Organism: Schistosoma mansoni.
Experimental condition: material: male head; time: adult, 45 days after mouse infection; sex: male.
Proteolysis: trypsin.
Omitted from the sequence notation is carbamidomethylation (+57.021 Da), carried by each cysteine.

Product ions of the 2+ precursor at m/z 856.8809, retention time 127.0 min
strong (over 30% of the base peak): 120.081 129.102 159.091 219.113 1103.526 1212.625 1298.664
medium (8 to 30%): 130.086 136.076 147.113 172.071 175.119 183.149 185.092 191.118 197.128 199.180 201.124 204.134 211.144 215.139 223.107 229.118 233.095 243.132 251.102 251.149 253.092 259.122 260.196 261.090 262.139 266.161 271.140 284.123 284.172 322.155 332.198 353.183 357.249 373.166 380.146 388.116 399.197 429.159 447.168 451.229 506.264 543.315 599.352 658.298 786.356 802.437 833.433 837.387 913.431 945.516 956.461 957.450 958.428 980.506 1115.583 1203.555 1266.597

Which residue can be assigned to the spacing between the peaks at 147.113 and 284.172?
The residue matching the gap of 137.059 is histidine (H), residue mass 137.059.

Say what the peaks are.
immonium F (120.08), y1-H2O (129.10), y1-NH3 (130.09), immonium Y (136.08), y1 (147.11), immonium W (159.09), a2 (233.10), b2 (261.09), y2-H2O (266.16), y2 (284.17), y3 (399.20), b3-H2O (429.16), b3 (447.17), y5 (658.30), y6 (786.36), y8 (956.46), y9 (1103.53), y10 (1266.60)

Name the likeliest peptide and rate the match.
1. EMWYFGLQCVDHK	0.99

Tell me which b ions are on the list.
b2 and b3.

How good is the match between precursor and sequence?
That is an error of -0.8 ppm, since the calculated m/z is 856.8816.